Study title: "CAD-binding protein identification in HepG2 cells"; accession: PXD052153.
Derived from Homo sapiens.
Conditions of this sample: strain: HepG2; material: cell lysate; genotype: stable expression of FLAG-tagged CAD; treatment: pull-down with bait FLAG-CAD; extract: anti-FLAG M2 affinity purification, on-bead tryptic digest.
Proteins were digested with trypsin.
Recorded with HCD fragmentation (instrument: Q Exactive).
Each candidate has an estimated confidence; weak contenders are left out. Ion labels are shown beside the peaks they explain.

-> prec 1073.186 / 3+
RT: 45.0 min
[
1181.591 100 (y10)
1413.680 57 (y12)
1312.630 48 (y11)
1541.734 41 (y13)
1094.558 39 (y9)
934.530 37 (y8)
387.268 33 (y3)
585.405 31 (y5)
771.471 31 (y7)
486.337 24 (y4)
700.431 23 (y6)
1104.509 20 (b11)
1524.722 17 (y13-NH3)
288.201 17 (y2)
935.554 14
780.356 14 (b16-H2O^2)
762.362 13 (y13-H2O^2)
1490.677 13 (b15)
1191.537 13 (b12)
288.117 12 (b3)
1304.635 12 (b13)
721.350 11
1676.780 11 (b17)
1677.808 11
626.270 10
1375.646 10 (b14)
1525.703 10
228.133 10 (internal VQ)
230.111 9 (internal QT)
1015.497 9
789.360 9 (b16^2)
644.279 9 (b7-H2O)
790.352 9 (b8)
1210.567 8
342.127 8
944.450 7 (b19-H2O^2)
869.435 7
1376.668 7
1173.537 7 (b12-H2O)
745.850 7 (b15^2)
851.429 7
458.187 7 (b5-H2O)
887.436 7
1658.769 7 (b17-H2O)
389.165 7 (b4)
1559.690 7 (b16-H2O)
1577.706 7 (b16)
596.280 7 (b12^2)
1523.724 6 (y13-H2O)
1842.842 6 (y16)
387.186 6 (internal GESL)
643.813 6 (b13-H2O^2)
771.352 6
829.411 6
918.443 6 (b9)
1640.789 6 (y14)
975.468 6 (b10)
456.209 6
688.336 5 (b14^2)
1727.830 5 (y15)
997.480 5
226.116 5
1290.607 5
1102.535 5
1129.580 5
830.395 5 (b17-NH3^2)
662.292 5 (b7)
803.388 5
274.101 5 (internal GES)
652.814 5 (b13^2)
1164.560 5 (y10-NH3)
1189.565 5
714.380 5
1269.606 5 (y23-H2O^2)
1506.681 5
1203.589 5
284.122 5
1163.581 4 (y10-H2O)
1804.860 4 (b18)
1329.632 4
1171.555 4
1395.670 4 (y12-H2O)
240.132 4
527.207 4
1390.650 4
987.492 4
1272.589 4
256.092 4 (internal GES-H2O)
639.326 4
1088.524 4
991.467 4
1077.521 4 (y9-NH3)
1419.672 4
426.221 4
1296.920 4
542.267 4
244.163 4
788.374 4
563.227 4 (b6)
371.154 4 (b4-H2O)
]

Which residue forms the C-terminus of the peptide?
Arginine, i.e. R.

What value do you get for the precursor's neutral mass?
3216.536 Da, where the mass equals 3 times (m/z − 1.00728).

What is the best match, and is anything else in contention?
SEATSSVQKGESLADSVQTMSC(cam)YADVVVLR
Confidence: secure

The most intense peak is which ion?
m/z 1181.591 is identified as y10, representing the last 10 residues (SCYADVVVLR), charge 1+.

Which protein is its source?
Multifunctional protein CAD (CAD, P27708), residues 1995 to 2024.

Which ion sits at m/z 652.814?
At m/z 652.814: b13^2, corresponding to the first 13 residues (SEATSSVQKGESL), charge 2+.

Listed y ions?
y2, y3, y4, y5, y6, y7, y8, y9, y10, y11, y12, y13, y14, y15 and y16.